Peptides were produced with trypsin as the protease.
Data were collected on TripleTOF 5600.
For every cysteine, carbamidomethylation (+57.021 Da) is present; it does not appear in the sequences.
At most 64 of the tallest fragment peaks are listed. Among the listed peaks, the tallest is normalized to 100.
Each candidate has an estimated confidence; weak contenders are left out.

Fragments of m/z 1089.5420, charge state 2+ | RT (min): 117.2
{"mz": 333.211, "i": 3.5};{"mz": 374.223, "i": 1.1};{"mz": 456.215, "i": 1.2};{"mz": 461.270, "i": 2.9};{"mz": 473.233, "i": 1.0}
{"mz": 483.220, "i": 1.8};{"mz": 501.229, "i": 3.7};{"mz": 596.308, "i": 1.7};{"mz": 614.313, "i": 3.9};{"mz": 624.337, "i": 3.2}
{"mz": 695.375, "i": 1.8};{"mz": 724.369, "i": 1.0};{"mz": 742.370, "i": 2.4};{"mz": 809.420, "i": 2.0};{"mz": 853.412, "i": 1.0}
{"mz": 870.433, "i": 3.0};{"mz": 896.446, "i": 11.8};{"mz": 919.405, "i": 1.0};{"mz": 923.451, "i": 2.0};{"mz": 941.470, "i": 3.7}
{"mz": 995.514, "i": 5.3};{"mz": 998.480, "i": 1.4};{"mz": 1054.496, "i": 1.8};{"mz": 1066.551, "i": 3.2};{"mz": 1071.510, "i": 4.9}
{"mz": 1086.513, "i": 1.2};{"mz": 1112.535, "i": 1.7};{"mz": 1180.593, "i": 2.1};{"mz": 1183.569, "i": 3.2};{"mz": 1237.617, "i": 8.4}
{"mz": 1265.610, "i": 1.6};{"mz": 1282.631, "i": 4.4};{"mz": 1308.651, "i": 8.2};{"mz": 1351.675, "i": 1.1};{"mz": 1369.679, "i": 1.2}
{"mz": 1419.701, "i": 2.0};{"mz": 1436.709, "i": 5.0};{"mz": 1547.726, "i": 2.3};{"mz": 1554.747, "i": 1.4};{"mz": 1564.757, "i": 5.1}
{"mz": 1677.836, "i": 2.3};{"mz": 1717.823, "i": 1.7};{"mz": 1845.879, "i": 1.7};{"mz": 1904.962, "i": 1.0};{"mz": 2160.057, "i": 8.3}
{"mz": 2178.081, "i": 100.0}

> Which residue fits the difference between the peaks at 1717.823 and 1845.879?
Measured gap 128.056 versus residue mass 128.059: a match to glutamine (Q).

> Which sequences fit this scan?
1. DSAGGLLQQAGNAVSNAYQSVK (99%)

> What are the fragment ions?
- 333.211: y(3)+
- 461.270: y(4)+
- 473.233: a(6)+
- 483.220: b(6)-H2O+
- 501.229: b(6)+
- 596.308: b(7)-H2O+
- 614.313: b(7)+
- 624.337: y(5)+
- 695.375: y(6)+
- 724.369: b(8)-H2O+
- 742.370: b(8)+
- 809.420: y(7)+
- 853.412: b(9)-NH3+
- 870.433: b(9)+
- 896.446: y(8)+
- 923.451: b(10)-H2O+
- 941.470: b(10)+
- 995.514: y(9)+
- 998.480: b(11)+
- 1066.551: y(10)+
- 1112.535: b(12)+
- 1180.593: y(11)+
- 1183.569: b(13)+
- 1237.617: y(12)+
- 1265.610: b(14)-NH3+
- 1282.631: b(14)+
- 1308.651: y(13)+
- 1351.675: b(15)-H2O+
- 1369.679: b(15)+
- 1419.701: y(14)-NH3+
- 1436.709: y(14)+
- 1547.726: y(15)-NH3+
- 1554.747: b(17)+
- 1564.757: y(15)+
- 1677.836: y(16)+
- 1717.823: b(18)+
- 1845.879: b(19)+
- 1904.962: y(19)+
- 2178.081: parent+

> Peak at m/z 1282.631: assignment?
You are looking at b(14)+ at m/z 1282.631, which corresponds to the first 14 residues (DSAGGLLQQAGNAV), charge 1+.

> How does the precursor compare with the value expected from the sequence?
From the calculated m/z, 1089.5429, an error of -0.8 ppm follows.

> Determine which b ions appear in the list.
b6, b7, b8, b9, b10, b11, b12, b13, b14, b15, b17, b18 and b19.